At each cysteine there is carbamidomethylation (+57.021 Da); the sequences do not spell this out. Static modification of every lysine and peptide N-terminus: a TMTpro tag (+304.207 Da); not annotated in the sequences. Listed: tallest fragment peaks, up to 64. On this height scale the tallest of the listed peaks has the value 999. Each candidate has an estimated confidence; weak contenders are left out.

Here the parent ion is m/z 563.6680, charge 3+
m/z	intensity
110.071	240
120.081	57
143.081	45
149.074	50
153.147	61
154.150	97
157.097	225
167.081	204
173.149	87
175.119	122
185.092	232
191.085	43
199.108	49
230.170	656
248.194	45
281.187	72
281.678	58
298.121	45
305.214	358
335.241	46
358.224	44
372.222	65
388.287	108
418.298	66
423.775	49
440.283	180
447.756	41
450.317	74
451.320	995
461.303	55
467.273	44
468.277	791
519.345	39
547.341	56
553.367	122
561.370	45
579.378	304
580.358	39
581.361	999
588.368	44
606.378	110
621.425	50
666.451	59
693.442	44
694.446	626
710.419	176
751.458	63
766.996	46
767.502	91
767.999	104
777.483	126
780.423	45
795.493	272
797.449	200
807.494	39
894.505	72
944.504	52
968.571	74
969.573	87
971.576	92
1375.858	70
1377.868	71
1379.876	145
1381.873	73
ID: YLLTPSMQK
P(correct): 99%
Modified residues: only the fixed ones | Matched intensity: 64% | Bonds covered: 8 of 8 | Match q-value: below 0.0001 | Species: Homo sapiens | Measured neutral mass: 1687.982 Da | Stretches of unproven order: none
Fragment matches: 451.320 is y1; 579.378 is y2; 710.419 is y3; 797.449 is y4; 894.505 is y5; 447.756 is y5++; 468.277 is b1; 581.361 is b2; 694.446 is b3; 795.493 is b4; 561.370 is y2-H2O; 281.678 is y2-NH3++; 780.423 is y4-NH3; 777.483 is b4-H2O; 440.283 is a1; 553.367 is a2; 666.451 is a3; 767.502 is a4; 157.097 is int PS-CO; 167.081 is int PS-H2O; 185.092 is int PS; 199.108 is int TP; 305.214 is whole tag

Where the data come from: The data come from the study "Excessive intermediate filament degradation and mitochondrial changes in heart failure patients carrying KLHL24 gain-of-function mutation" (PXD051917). Species sampled: Homo sapiens. Peptides were generated by digestion with trypsin. Instrument: Orbitrap Exploris 480, HCD.